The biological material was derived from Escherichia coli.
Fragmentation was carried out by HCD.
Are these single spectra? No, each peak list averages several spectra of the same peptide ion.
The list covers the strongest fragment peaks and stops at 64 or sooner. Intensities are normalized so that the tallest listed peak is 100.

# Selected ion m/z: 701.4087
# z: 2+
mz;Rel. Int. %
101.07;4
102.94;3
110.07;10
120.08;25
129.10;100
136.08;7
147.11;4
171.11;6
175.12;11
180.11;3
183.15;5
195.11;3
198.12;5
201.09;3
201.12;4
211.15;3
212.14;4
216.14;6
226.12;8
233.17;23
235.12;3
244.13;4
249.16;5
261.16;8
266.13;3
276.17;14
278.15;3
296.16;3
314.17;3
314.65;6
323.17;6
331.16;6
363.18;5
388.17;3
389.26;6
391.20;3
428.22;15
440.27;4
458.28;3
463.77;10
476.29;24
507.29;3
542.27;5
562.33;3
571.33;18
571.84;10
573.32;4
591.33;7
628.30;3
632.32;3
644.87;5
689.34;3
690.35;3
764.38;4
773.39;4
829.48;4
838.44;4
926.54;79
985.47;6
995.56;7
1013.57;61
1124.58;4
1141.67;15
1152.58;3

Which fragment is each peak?
ion	m/z
F immonium	120.08
int AV	171.11
y1	175.12
int KS-H2O	198.12
int KS	216.14
a2	233.17
b2	261.16
int FK	276.17
int EIA-H2O	296.16
int EIA	314.17
b3	389.26
b4-H2O	458.28
y8++	463.77
b4	476.29
y9++	507.29
y10-H2O++	562.33
y11++	644.87
y7	829.48
y8	926.54
y9-H2O	995.56
y9	1013.57
y10	1141.67

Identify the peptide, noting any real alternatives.
LFKSPEEIAVLR
P(correct): 0.99

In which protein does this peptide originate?
Xaa-Pro aminopeptidase (pepP, P15034), residues 175 to 186.

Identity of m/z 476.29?
That's b4 at m/z 476.29, in other words the first 4 residues (LFKS), charge 1+.

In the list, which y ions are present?
y1, y7, y8, y9, y10 and y11.